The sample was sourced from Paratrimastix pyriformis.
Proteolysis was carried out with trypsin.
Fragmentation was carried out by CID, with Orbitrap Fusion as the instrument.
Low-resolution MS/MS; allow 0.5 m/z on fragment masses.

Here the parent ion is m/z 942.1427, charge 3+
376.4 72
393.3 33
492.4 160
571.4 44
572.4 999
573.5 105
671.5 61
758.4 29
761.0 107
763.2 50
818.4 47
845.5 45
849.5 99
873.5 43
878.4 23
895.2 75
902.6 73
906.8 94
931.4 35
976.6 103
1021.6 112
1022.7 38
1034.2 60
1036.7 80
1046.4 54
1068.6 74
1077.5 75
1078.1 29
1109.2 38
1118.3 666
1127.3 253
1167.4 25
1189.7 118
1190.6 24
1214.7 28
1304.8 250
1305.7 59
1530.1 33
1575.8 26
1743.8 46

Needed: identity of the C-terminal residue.
Residue: lysine (K).

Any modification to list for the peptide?
Yes: a TMT 6/10/11-plex tag on the N-terminus, carbamidomethylation on C13 and a TMT 6/10/11-plex tag on K21.

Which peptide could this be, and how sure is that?
  (tmt)-YVPSTEDPADPQC(cam)VYDSVPVK(tmt) - 99%

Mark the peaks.
376.4 y1+, 393.3 b1+, 492.4 b2+, 571.4 b3-H2O+, 572.4 y3+, 573.5 y3+ isotope, 671.5 y4+, 758.4 y5+, 761.0 y11++, 818.4 y12++, 873.5 y6+, 895.2 b14++, 902.6 y14++, 906.8 b6+, 976.6 b15++, 1021.6 b7+, 1022.7 b7+ isotope, 1034.2 b16++, 1036.7 y7+, 1068.6 b17-H2O++, 1077.5 b17++, 1118.3 b18-H2O++ or y18++, 1127.3 b18++, 1167.4 y19++, 1189.7 b9+, 1190.6 b9+ isotope, 1304.8 b10+, 1305.7 b10+ isotope